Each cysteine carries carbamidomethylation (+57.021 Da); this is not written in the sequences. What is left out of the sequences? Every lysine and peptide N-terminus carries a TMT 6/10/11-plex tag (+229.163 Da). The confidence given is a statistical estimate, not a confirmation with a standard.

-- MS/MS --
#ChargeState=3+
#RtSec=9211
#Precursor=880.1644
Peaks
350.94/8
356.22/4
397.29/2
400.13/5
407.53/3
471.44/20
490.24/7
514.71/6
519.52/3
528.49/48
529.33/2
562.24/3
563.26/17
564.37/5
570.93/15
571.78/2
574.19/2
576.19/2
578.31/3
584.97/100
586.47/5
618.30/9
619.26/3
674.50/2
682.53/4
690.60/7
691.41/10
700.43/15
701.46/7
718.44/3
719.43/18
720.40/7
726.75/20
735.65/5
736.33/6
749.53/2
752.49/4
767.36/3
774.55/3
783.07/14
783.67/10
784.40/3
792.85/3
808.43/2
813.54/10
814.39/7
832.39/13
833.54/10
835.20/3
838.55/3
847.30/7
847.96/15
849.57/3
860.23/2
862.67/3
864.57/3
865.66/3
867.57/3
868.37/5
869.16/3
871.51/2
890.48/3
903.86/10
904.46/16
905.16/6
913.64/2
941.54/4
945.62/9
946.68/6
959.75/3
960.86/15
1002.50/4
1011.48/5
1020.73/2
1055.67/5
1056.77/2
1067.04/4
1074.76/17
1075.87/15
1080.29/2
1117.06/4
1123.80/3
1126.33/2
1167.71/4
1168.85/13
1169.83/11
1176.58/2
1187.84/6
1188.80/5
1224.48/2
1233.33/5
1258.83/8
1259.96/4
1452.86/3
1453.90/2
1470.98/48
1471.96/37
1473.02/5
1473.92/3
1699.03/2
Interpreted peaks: 490.24 is y4, 618.30 is y5, 719.43 is y6, 832.39 is y7, 945.62 is y8, 1074.76 is y9, 1187.84 is y10, 1258.83 is y11, 1470.98 is y13, 849.57 is y15^2, 563.26 is b3, 700.43 is b4, 813.54 is b5, 941.54 is b6, 471.44 is b6^2, 1055.67 is b7, 528.49 is b7^2, 1168.85 is b8, 584.97 is b8^2, 726.75 is b11^2, 783.07 is b12^2, 847.96 is b13^2, 903.86 is b14^2, 960.86 is b15^2, 564.37 is b3 iso1, 619.26 is y5 iso1, 720.40 is y6 iso1, 946.68 is y8 iso1, 1056.77 is b7 iso1, 1075.87 is y9 iso1, 1188.80 is y10 iso1, 1259.96 is y11 iso1, 1471.96 is y13 iso1
Ranked matches:
1. AVYHIQNLPDAIELLTQTTLR [almost certain]
Modifications: only the fixed ones
Molecular formula: C116[13C]4H197N30[15N]O35
Calculated mass: 2637.4693 Da
Precursor error: +0.8 ppm
Intensity explained: 65%
Bonds covered: 14 of 20
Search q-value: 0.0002
From protein: Band 7 domain-containing protein (PAPYR_3000, A0ABQ8UQP2)
Position in protein: 149-169
Protein's organism: Paratrimastix pyriformis
Precursor neutral mass: 2637.471 Da

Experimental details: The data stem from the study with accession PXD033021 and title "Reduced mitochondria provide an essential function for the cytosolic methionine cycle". The sample analysed here came from Paratrimastix pyriformis. The sample: material: cells; tmt channels: differential centrifugation subcellular fractions (LOPIT). Enzyme used for proteolysis: trypsin. Instrument and fragmentation method: Orbitrap Fusion, CID. Fragments were measured at unit resolution, so match them within 0.5 m/z.